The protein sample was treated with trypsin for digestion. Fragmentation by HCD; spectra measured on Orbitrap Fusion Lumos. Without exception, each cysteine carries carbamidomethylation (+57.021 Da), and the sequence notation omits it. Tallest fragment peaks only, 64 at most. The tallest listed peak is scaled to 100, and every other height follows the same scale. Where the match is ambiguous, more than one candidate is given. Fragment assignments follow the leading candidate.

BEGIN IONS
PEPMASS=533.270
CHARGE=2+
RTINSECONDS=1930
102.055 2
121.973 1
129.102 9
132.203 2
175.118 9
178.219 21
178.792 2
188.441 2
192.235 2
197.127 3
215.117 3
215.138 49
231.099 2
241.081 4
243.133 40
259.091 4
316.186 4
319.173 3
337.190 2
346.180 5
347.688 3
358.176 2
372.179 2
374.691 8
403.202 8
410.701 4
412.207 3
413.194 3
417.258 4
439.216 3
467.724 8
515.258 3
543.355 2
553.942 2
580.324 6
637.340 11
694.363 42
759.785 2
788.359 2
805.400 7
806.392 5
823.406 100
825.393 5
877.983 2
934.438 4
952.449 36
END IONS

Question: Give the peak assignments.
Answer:
mz,ion
823.41,y6
215.14,a2
694.36,y5
243.13,b2
952.45,y7
637.34,y4
175.12,y1
467.72,y7-H2O²⁺
403.20,y6-H2O²⁺
805.40,y6-H2O
580.32,y3
806.39,y6-NH3
934.44,y7-H2O
241.08,int. EE-H2O
417.26,y2
259.09,int. EE
412.21,y6²⁺
347.69,y5²⁺
319.17,y4²⁺
372.18,b3
231.10,int. EE-CO
102.06,Imm-E

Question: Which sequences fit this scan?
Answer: IEEGGYK(gg)R (0.99)

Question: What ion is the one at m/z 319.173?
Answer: The signal at m/z 319.173 corresponds to y4²⁺, namely the last 4 residues (GYKR), charge 2+.

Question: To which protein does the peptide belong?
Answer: NAD-capped RNA hydrolase NUDT12 (NUDT12, Q9BQG2), residues 293 to 300.